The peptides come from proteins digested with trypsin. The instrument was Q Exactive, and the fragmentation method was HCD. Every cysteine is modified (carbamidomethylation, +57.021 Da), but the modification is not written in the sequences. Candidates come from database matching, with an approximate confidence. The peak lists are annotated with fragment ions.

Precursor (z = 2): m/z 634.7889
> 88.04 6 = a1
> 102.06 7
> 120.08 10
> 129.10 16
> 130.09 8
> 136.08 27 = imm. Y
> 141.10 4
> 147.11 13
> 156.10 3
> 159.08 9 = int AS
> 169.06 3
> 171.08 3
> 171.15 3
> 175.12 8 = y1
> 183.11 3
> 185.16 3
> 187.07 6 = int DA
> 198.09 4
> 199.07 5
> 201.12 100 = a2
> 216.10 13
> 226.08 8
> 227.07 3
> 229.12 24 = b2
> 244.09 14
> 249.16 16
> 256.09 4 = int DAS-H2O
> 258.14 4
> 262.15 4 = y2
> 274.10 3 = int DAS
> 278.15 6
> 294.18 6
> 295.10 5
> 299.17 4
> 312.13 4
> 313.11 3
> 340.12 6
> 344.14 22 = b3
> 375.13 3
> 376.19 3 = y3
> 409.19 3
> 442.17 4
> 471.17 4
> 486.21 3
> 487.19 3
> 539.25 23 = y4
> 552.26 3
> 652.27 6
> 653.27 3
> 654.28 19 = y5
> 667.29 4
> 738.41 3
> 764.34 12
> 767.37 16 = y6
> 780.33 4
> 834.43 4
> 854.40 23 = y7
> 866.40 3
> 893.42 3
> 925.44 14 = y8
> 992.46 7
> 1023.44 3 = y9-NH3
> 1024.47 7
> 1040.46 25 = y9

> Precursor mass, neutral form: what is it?
The value is 1267.563 Da, the product of (m/z − 1.00728) and 2.

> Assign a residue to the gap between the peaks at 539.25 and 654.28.
Gap: 115.03 | Match: aspartate (D) | Residue mass: 115.03

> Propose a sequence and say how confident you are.
  DIDASLDYNSR (very strong)